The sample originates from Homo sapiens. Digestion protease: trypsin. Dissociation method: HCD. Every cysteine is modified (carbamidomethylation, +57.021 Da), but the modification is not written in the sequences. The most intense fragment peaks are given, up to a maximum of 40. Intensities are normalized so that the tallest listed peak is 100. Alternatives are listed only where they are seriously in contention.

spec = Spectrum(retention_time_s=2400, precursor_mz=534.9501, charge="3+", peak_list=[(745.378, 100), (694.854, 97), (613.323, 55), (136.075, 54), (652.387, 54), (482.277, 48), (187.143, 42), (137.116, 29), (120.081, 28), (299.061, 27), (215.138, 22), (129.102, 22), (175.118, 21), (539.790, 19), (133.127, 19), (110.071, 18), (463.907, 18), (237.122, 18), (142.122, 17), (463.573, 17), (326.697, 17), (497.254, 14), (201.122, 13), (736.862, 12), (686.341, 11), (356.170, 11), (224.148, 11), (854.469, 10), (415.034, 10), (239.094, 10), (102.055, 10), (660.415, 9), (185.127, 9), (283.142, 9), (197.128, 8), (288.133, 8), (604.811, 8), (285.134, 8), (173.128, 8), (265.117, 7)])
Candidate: ITYFDKNYNLRR
Chance of being right: 0.99
Precursor mass error: -1.8 ppm
Intensity explained: 65%
Source protein: Dedicator of cytokinesis protein 7 (DOCK7, Q96N67)
Protein's organism: Homo sapiens
Precursor neutral mass: 1601.828 Da
Peaks accounted for: y1+ = 175.118, y7++ = 482.277, y8++ = 539.790, y9++ = 613.323, y10++ = 694.854, y10+++ = 463.573, y11++ = 745.378, y11+++ = 497.254, b2+ = 215.138, y9-NH3++ = 604.811, y10-NH3++ = 686.341, y11-NH3++ = 736.862, b2-H2O+ = 197.128, a2+ = 187.143, int(TY-CO) = 237.122, int(TY) = 265.117, immonium F = 120.081, immonium Y = 136.075, y10+++ M+1 = 463.907